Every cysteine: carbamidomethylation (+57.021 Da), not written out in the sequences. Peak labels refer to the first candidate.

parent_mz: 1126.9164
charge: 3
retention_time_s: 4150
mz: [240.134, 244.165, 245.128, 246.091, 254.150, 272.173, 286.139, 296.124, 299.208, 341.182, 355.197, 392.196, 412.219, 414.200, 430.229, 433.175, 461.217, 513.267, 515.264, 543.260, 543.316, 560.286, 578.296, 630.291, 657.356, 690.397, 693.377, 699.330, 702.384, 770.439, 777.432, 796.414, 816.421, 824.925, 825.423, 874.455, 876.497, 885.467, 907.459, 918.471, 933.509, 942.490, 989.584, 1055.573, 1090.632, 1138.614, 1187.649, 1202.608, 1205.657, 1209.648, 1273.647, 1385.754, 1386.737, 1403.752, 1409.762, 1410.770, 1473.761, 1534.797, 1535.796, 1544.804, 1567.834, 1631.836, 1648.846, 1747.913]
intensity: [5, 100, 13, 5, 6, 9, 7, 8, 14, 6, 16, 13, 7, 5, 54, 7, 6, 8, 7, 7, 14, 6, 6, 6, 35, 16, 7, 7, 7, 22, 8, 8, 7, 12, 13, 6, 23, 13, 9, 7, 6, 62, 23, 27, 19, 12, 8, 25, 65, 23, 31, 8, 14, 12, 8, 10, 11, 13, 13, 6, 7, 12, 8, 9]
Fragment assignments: 244.165 is y2, 245.128 is int. PF, 246.091 is int. MGG, 286.139 is int. LGD, 299.208 is b3, 355.197 is y3-H2O, 392.196 is int. PFF, 412.219 is y4-H2O, 414.200 is int. NIGE, 430.229 is y4, 433.175 is int. M[Oxidation]LGD, 543.260 is int. PTMGGV, 543.316 is y5, 578.296 is int. PFFSV, 657.356 is y6, 690.397 is b6, 693.377 is b13-H2O^2+, 702.384 is b13^2+, 770.439 is y7, 777.432 is b7, 796.414 is b15^2+, 816.421 is y16^2+, 824.925 is b16^2+, 825.423 is b16^2+ isotope, 874.455 is b17^2+, 876.497 is b8, 885.467 is y8, 942.490 is y9, 989.584 is b9, 1055.573 is y10, 1090.632 is b10, 1138.614 is y11-CH4SO, 1187.649 is b11-H2O, 1202.608 is y11, 1205.657 is b11, 1209.648 is y12-CH4SO, 1273.647 is y12, 1385.754 is b13-H2O, 1386.737 is y13, 1403.752 is b13, 1409.762 is y14-CH4SO, 1410.770 is y14-CH4SO isotope, 1473.761 is y14, 1534.797 is b14, 1535.796 is b14 isotope, 1544.804 is y15, 1567.834 is y16-CH4SO, 1631.836 is y16, 1648.846 is b16, 1747.913 is b17
Candidate: KGLPFFSVLTDPTMGGVSASLAM[Oxidation]LGDINIGEPK [0.99]
Mods: oxidation on M23; Calculated mass: 3377.7251 Da; Bonds covered: 25 of 32; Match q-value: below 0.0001; Protein match: Acetyl-coenzyme A carboxylase carboxyl transferase subunit beta (accD, B6EIW7); Location: 192-224; Organism: Aliivibrio salmonicida; Measured neutral mass: 3377.727 Da

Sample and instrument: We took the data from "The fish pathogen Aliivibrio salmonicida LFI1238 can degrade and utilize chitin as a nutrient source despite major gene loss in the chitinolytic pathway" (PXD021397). The origin of the sample is Aliivibrio salmonicida LFI1238. The sample: strain: LFI1238; medium: minimal medium with 1% beta-chitin as sole carbon source; time: mid-exponential phase. Proteins were proteolysed with trypsin. MS instrument: Q Exactive | fragmentation: HCD.